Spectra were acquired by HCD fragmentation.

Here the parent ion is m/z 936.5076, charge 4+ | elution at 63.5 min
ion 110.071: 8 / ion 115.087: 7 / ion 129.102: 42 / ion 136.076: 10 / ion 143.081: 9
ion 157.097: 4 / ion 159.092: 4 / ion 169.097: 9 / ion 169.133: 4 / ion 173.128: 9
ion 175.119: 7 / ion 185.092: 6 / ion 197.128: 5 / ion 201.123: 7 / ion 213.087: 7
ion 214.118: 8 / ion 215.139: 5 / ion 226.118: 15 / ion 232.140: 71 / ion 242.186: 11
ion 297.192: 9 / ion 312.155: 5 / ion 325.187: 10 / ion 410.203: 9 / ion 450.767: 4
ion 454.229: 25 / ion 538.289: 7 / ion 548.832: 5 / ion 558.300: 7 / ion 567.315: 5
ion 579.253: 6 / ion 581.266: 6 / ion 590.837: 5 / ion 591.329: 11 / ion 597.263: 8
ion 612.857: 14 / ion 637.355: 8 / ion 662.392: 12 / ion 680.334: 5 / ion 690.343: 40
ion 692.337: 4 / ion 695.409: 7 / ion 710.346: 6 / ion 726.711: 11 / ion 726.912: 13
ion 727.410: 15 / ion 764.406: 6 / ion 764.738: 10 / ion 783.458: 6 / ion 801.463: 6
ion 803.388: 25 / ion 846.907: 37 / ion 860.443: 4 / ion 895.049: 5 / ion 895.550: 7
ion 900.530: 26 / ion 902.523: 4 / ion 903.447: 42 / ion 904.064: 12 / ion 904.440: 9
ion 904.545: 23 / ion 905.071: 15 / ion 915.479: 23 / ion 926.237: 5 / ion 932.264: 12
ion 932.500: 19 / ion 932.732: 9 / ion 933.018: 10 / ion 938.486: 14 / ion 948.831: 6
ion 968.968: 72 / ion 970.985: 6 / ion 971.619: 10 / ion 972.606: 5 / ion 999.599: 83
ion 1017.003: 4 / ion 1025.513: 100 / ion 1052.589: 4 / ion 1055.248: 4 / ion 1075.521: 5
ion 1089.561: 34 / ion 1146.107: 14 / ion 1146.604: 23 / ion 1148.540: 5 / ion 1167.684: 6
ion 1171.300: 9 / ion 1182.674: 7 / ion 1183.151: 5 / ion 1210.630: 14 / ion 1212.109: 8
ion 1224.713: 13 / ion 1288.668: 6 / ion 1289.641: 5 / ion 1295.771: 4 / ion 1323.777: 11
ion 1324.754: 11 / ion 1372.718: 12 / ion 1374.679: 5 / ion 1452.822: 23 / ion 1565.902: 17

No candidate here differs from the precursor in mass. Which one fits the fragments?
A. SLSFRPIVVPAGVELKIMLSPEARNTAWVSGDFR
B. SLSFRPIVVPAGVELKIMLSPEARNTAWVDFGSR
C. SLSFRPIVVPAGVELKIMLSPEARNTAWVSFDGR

Answer: C

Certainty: confident
Ion assignments:
  129.10 internal GV-CO
  157.10 internal GV
  159.09 imm(W)
  169.10 internal PA
  169.13 internal VP-CO
  173.13 a2+
  175.12 y1+
  185.09 internal SP
  197.13 internal VP
  201.12 b2+
  226.12 internal PAG
  232.14 y2+
  242.19 internal LK
  325.19 internal VPAG
  450.77 b8++
  454.23 internal PAGVE
  548.83 b10++
  567.32 internal PAGVEL
  581.27 y5+
  591.33 b5+
  612.86 b12++
  662.39 b13++
  680.33 y6+
  690.34 y12++
  726.71 y19+++
  726.91 b14++
  727.41 b14++ isotope
  764.41 y20+++
  764.74 y20+++ isotope
  783.46 b15++
  801.46 b7+
  803.39 y14++
  846.91 y15++
  895.05 b17-H2O++
  895.55 b17-H2O++ isotope
  900.53 b8+
  902.52 b25+++
  903.45 y16++
  915.48 y25+++
  932.26 precursor-NH3++++
  968.97 y17++
  999.60 b9+
  1017.00 y18-NH3++
  1025.51 y18++
  1089.56 y19++
  1146.11 y20++
  1146.60 y20++ isotope
  1167.68 b11+
  1171.30 b32+++
  1182.67 b22++
  1210.63 y21++
  1224.71 b12+
  1288.67 y23++
  1323.78 b13+
  1372.72 y25++
  1452.82 b14+
  1565.90 b15+